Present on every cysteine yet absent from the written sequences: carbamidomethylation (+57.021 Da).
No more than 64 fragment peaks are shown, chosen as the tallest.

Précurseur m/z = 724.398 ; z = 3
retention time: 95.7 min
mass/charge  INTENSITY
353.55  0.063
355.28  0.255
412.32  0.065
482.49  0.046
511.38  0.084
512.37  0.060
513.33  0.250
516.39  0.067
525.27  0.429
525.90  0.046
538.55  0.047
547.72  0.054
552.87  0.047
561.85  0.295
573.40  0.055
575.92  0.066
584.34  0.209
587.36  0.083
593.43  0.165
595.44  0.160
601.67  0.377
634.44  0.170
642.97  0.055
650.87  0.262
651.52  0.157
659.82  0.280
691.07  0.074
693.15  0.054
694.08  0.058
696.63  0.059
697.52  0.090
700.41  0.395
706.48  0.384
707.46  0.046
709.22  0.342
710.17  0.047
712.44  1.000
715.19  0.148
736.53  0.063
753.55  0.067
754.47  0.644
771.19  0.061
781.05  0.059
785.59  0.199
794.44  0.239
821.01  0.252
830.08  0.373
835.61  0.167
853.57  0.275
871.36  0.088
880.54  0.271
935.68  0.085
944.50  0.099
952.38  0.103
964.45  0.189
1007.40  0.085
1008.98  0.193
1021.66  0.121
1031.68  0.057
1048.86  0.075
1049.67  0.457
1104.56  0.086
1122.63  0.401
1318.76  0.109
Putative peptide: HGTIALIEEGTPVVGLATQEK(+8)
Confidence in the match: 99%
Also possible: none found
Mods: a heavy SILAC label on K21; Formula: C89[13C]6H159N23[15N]2O32; Calculated mass: 2170.1725 Da; Explained intensity: 68%; Backbone bonds with an ion: 13 of 20; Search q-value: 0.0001; Protein match: Glutamine--fructose-6-phosphate aminotransferase [isomerizing] (glmS, A0A0H3KE75); Neutral mass: 2170.172 Da; Stretches of unproven order: H1-L6, P12-V13, E20-K21
Interpreted peaks: 754.47 y7, 1049.67 y10, 525.27 y10^2+, 1122.63 b11, 700.41 b14-18^2+, 706.48 b7, 830.08 b17^2+, 709.22 b14^2+, 561.85 b11^2+, 659.82 b13^2+ or y13-18^2+, 853.57 y8, 880.54 b18^2+, 650.87 b13-18^2+, 821.01 b17-18^2+, 513.33 y4, 794.44 b16^2+, 584.34 y5, 785.59 b16-18^2+, 964.45 b9, 835.61 b8, 593.43 b6, 595.44 y12-18^2+, 1021.66 b10, 1318.76 b13, 944.50 b19^2+, 697.52 y6, 935.68 b19-18^2+ or y9-17, 511.38 b10^2+, 516.39 y10-18^2+, 575.92 y11^2+, 412.32 y3, 736.53 y7-18, 781.05 y15-18^2+, 1031.68 y10-18, 552.87 b11-18^2+, 707.46 b7 isotope

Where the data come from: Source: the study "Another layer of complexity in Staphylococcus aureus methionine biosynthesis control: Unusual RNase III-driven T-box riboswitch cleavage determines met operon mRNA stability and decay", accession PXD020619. The sample comes from Staphylococcus aureus subsp. aureus str. Newman. Proteolysis was carried out with trypsin. The experiment used CID for fragmentation. Fragments were measured at unit resolution, so match them within 0.5 m/z.